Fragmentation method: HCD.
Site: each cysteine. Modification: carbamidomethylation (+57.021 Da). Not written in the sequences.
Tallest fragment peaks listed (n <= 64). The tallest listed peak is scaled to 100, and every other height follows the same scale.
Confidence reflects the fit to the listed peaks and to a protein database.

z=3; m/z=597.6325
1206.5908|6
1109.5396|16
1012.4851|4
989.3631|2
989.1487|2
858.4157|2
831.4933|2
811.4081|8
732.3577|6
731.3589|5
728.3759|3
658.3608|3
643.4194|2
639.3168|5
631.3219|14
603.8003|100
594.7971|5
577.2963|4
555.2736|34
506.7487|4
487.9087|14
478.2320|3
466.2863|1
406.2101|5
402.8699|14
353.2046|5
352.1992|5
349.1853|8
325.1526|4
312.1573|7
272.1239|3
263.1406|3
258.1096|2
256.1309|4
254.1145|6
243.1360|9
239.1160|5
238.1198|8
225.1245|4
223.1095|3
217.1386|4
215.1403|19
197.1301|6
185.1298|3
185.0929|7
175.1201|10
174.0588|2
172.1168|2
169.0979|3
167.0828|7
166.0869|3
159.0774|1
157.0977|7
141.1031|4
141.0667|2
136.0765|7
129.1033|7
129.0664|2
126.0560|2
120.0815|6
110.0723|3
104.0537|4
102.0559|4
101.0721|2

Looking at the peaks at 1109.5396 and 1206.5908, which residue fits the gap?
The spacing comes out at 97.0512. That corresponds to proline (P), residue mass 97.0528.

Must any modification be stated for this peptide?
No.

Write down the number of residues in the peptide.
18 amino acid residues.

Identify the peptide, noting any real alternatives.
ELSPSAPPGGSPHLDSSR - firm

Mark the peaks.
175.1201 y1; 349.1853 y3; 577.2963 y5; 811.4081 y7; 406.2101 y7^2; 478.2320 y9^2; 1012.4851 y10; 506.7487 y10^2; 1109.5396 y11; 555.2736 y11^2; 1206.5908 y12; 603.8003 y12^2; 639.3168 y13^2; 731.3589 y15^2; 487.9087 y15^3; 243.1360 b2; 594.7971 y12-H2O^2; 225.1245 b2-H2O; 312.1573 b3-H2O; 102.0559 a1; 215.1403 a2; 141.0667 int. SA-H2O; 141.1031 int. AP-CO; 157.0977 int. SP-CO; 159.0774 int. SA; 167.0828 int. SP-H2O; 169.0979 int. AP; 185.0929 int. SP; 238.1198 int. PSA-H2O; 254.1145 int. SPS-H2O; 256.1309 int. PSA; 272.1239 int. SPS; 110.0723 immonium H